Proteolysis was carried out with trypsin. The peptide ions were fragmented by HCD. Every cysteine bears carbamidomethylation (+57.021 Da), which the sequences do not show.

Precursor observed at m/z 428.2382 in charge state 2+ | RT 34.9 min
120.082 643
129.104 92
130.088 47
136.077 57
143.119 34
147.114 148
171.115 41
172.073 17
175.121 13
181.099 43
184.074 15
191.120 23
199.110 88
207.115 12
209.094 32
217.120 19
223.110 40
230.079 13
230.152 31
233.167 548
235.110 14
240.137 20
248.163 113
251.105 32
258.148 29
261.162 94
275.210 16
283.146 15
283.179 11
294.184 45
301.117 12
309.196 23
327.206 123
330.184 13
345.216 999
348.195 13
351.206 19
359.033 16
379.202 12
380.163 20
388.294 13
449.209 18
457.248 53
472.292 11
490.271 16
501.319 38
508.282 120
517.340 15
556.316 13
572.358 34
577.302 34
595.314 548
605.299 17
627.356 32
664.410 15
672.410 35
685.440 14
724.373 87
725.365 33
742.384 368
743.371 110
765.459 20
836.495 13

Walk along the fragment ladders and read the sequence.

The precursor, m/z 428.2382 with charge state 2+, has neutral mass 854.462 Da.

y series (read from the C-terminus; start 19.018, water plus a proton):
y1 147.114: +128.096 = K
y2 248.163: +101.049 = T
y3 345.216: +97.053 = P
y4 508.282: +163.066 = Y
y5 595.314: +87.032 = S
y6 742.384: +147.070 = F
Mass difference, last y ion to MH+: 113.09 = L/I

Series: b; read from: N-terminus; start: a proton (1.007):
b2 261.162: +260.155 = a mass that would fit F + L/I
b3 348.195: +87.033 = S

LFSYPTK matches; calculated mass 854.454 Da. The masses do not tell L from I, so that choice is not read from the ladders.

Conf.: very high
Matched peaks: immonium F (120.082), y1-H2O (129.104), y1-NH3 (130.088), immonium Y (136.077), y1 (147.114), internal PT-CO (171.115), internal PT-H2O (181.099), internal PT (199.110), internal FS-CO (207.115), internal SY-CO (223.110), y2-H2O (230.152), a2 (233.167), internal FS (235.110), y2 (248.163), internal SY (251.105), b2 (261.162), y3-H2O (327.206), b3-H2O (330.184), y3 (345.216), b3 (348.195), internal SYPT (449.209), y4-H2O (490.271), y4 (508.282), y5-H2O (577.302), y5 (595.314), y6-H2O (724.373), y6 (742.384)